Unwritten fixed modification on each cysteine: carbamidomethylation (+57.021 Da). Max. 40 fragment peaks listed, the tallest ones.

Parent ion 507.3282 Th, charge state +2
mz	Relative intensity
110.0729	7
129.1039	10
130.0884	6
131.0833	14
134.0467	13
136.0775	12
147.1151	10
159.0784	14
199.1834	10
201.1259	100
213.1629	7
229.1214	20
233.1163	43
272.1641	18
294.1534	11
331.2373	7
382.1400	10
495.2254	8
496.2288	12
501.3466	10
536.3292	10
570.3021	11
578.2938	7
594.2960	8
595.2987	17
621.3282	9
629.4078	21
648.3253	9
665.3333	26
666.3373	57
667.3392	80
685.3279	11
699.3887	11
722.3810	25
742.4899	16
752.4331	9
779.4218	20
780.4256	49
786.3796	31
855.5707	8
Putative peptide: SALIQAVAIK [confident]
Formula: C46H84N12O13
Monoisotopic mass: 1012.6281 Da
Matched intensity: 17%
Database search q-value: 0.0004
Taxon: Carnobacterium maltaromaticum
Precursor neutral mass: 1012.642 Da
Order taken from the database: S1-A2, A6-V7, A8-I9
Interpreted peaks: 129.1039 is y1-H2O | 130.0884 is y1-NH3 | 131.0833 is a2 | 147.1151 is y1 | 159.0784 is b2 | 272.1641 is b3 | 331.2373 is y3 | 501.3466 is y5 | 629.4078 is y6 | 742.4899 is y7 | 855.5707 is y8
Looks chimeric with: EHDLVAIVD, 2+, precursor 505.77. Ions: 134.0467 is y1 | 233.1163 is y2 | 382.1400 is b3 | 495.2254 is b4 | 594.2960 is b5 | 665.3333 is b6

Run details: Recorded for this sample: material: bacterial cells; medium: meat simulation medium; time: exponential growth phase. Enzyme: trypsin. The spectra come from Q Exactive HF-X, and fragmentation was by HCD.